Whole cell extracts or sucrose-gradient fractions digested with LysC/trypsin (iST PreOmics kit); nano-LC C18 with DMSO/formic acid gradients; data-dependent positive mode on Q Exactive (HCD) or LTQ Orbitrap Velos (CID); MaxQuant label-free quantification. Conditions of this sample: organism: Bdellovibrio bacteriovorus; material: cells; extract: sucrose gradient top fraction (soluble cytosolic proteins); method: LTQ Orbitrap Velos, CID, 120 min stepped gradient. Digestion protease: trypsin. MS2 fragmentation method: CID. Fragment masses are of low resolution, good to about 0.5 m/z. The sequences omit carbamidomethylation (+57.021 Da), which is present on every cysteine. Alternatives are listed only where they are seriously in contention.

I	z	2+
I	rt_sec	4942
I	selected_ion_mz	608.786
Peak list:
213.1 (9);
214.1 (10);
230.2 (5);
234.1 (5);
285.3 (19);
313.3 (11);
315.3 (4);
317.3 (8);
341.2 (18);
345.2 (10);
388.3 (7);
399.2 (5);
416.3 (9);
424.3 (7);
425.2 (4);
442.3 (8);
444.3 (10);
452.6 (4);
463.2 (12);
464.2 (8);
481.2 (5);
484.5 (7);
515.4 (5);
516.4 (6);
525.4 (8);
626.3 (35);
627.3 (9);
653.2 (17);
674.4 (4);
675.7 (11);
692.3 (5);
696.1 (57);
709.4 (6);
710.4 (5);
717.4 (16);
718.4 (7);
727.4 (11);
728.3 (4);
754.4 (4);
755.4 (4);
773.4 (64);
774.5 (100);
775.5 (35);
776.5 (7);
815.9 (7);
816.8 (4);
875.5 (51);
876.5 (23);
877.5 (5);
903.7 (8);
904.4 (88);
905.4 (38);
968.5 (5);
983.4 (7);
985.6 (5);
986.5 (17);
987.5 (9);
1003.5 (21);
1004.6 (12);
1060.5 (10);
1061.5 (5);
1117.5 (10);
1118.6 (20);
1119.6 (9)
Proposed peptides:
#1 VGGVMFYNDSK (0.99)
Mods: none; Backbone bonds with an ion: 8 of 10; Protein's organism: Bdellovibrio bacteriovorus; Neutral mass: 1215.557 Da; Order not fixed by the main ion series: N8-D9, S10-K11
Ion assignments: 214.1 [b3] | 234.1 [y2] | 285.3 [a4] | 313.3 [b4] | 444.3 [b5] | 463.2 [y4] | 626.3 [y5] | 627.3 [y5+i] | 754.4 [b7] | 755.4 [y6-18] | 773.4 [y6] | 904.4 [y7] | 905.4 [y7+i] | 983.4 [b9] | 985.6 [y8-18] | 986.5 [y8-17] | 987.5 [y8-17+i] | 1003.5 [y8] | 1004.6 [y8+i] | 1060.5 [y9] | 1061.5 [y9+i] | 1117.5 [y10]